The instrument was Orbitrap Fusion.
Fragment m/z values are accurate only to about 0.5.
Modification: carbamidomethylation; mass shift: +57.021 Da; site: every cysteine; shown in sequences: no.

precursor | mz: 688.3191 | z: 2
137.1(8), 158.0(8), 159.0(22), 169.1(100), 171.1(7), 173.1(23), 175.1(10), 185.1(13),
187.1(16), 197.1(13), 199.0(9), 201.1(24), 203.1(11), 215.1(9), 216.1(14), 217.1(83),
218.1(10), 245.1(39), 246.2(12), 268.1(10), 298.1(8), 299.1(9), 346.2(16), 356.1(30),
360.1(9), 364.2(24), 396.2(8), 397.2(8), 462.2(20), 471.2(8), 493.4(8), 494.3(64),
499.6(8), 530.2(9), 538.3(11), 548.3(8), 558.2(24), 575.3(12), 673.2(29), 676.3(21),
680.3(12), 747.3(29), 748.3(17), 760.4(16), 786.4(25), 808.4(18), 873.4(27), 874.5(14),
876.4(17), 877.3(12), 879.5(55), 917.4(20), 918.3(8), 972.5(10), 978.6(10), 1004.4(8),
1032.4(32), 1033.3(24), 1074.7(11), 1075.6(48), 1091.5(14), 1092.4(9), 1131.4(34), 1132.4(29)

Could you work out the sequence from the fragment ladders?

A neutral mass of 1374.624 Da follows from the precursor at m/z 688.3191 with charge 2+.

y series from the C-terminal end, starting value H2O + H+ (19.018):
y? 299.1: +280.1 = residues left unassigned
y? 356.1: +57.0 = G
y? 471.2: +115.1 = D
y? 558.2: +87.0 = S
y? 673.2: +115.0 = D
y? 786.4: +113.2 = L/I
y? 917.4: +131.0 = M
y? 1032.4: +115.0 = D
y? 1131.4: +99.0 = V
MH+ exceeds the last y ion by 244.2, corresponding to a gap that could be D + E, or F + P, or L/I + M, or M(+15.99) + P

Putting the steps together: (244.2 Da)VDMLDSDG(280.1 Da). This is not a full sequence. L stands for leucine or isoleucine, which have the same mass.

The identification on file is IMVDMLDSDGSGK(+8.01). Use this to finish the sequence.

Gap 244.2 -> IM (244.125)
Gap 280.1 -> SGK(+8.01) (280.163)
Calculated mass 1374.625 Da; observed 1374.624 Da.

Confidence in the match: high
Peak identities: 137.1 is y1-H2O; 217.1 is a2; 245.1 is b2; 299.1 is y3; 356.1 is y4; 471.2 is y5; 558.2 is y6; 673.2 is y7; 786.4 is y8; 917.4 is y9; 918.3 is y9 M+1; 1032.4 is y10; 1033.3 is y10 M+1; 1131.4 is y11; 1132.4 is y11 M+1